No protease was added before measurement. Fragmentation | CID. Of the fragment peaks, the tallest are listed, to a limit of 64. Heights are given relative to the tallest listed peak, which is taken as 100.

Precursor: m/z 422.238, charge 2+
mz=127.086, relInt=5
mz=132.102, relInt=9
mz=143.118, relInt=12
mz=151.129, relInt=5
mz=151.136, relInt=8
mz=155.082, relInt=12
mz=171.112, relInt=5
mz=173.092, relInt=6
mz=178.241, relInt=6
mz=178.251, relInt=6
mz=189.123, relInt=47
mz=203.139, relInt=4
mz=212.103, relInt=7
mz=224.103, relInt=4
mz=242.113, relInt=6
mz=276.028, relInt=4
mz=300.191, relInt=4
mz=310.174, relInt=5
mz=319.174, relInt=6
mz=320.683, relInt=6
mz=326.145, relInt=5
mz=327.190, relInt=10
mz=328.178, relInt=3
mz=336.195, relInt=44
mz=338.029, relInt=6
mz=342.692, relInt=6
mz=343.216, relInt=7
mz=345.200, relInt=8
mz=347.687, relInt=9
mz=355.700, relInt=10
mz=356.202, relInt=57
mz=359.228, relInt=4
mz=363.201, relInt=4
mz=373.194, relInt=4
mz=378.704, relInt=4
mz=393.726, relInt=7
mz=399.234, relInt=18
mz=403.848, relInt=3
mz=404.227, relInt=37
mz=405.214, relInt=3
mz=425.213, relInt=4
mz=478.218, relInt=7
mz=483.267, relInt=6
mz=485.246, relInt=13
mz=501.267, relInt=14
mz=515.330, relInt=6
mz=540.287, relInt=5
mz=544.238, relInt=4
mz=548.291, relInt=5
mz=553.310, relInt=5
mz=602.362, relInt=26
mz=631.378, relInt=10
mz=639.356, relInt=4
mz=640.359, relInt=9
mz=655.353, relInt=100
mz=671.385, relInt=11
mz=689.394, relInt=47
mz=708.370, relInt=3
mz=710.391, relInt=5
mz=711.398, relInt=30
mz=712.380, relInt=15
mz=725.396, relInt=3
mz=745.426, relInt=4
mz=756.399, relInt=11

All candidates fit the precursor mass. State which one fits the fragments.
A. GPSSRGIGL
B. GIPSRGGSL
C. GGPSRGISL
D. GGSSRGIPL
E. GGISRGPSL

A; GPSSRGIGL. Count of matched b and y ions: 14 for A, 4 for B, 4 for C, 3 for D and 3 for E.

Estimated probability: 0.99
Peak identities: 132.102 is y1+ | 189.123 is y2+ | 359.228 is y4+ | 515.330 is y5+ | 602.362 is y6+ | 689.394 is y7+ | 345.200 is y7++ | 393.726 is y8++ | 155.082 is b2+ | 242.113 is b3+ | 485.246 is b5+ | 655.353 is b7+ | 328.178 is b7++ | 712.380 is b8+ | 171.112 is y2-H2O+ | 671.385 is y7-H2O+ | 336.195 is y7-H2O++ | 224.103 is b3-H2O+ | 319.174 is b7-H2O++ | 347.687 is b8-H2O++ | 127.086 is a2+